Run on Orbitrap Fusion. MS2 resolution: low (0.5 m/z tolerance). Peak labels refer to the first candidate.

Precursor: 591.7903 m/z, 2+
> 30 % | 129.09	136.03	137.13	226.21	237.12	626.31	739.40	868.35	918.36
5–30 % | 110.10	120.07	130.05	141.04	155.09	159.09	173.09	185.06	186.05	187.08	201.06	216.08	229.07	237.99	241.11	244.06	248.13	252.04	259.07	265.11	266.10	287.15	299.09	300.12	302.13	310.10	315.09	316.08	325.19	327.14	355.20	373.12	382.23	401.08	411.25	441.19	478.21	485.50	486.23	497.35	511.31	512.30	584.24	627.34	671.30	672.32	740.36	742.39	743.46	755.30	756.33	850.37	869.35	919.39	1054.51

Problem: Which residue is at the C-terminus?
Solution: Lysine, written K.

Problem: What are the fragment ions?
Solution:
m/z 155.09: y1 +K(+8)
m/z 226.21: y2 +A
m/z 325.19: y3 +V
m/z 382.23: y4 +G
m/z 511.31: y5 +E
m/z 626.31: y6 +D
m/z 739.40: y7 +L
m/z 868.35: y8 +E
m/z 1054.51: y10 +GE
m/z 129.09: b2 +AG
m/z 186.05: b3 +G
m/z 315.09: b4 +E
m/z 287.15: a4
m/z 512.30: y5+i
m/z 627.34: y6+i
m/z 740.36: y7+i
m/z 869.35: y8+i

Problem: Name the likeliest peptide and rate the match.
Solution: AGGEELDEGVAK(+8)
Certainty: 99%

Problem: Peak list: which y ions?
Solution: y1, y2, y3, y4, y5, y6, y7, y8 and y10.

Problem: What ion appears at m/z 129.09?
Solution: m/z 129.09 represents b2, namely the first 2 residues (AG), charge 1+.